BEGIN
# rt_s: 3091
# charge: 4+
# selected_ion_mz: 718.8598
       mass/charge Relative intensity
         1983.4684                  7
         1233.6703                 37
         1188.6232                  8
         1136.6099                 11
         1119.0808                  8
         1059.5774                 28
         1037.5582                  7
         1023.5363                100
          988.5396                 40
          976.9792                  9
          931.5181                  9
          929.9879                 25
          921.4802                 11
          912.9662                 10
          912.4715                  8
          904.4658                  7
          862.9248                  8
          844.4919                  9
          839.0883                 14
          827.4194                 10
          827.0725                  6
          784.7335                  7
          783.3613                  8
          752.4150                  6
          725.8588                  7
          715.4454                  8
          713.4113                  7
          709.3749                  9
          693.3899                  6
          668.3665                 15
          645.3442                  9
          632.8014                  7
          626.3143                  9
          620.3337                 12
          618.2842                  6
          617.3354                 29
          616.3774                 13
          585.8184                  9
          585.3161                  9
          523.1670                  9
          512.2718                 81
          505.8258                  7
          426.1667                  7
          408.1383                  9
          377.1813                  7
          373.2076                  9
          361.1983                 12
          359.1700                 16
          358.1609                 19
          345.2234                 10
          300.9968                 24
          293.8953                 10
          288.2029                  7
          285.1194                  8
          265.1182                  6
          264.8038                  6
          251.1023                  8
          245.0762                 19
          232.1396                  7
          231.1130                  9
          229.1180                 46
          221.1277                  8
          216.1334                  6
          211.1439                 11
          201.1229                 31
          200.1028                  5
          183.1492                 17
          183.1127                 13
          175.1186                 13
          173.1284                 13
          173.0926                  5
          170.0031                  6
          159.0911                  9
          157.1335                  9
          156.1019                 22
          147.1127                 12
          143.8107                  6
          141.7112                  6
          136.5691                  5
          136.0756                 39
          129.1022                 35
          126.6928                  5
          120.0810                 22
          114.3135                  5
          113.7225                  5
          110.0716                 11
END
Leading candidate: IDEYDYSKPLEGQTPLPVEK[+72.0211]HWR - high, 85%
Modified residues: lactylation on K20; Elemental formula: C131H194N32O41; Calculated mass: 2871.4079 Da; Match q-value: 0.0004; Protein: Succinate dehydrogenase [ubiquinone] flavoprotein subunit, mitochondrial (LOC113214732, A0A6J1T8T5); Location: 598-620
What each peak is: 110.0716: Imm-H, 136.0756: Imm-Y, 159.0911: Imm-W, 175.1186: y1, 183.1492: internal-PL-CO, 201.1229: a2, 211.1439: internal-PL, 216.1334: internal-SK, 229.1180: b2, 245.0762: internal-DE, 251.1023: internal-YS, 358.1609: b3, 361.1983: y2, 408.1383: internal-DEY, 512.2718: y7++, 523.1670: internal-DEYD, 617.3354: y9++, 620.3337: y15+++, 626.3143: internal-PLEGQT, 784.7335: y19+++, 827.4194: y5, 839.0883: y20+++, 921.4802: y15-NH3++, 929.9879: y15++, 1023.5363: y7, 1037.5582: y17++, 1119.0808: y18++, 1136.6099: y8, 1233.6703: y9

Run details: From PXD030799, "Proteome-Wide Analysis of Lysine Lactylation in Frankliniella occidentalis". Source organism: Frankliniella sp. BIOUG14947-G11. The sample: material: whole insect; extract: anti-lactyllysine immunoaffinity enrichment. Enzymatic digestion was performed using trypsin. Fragmentation by HCD; spectra measured on Q Exactive HF.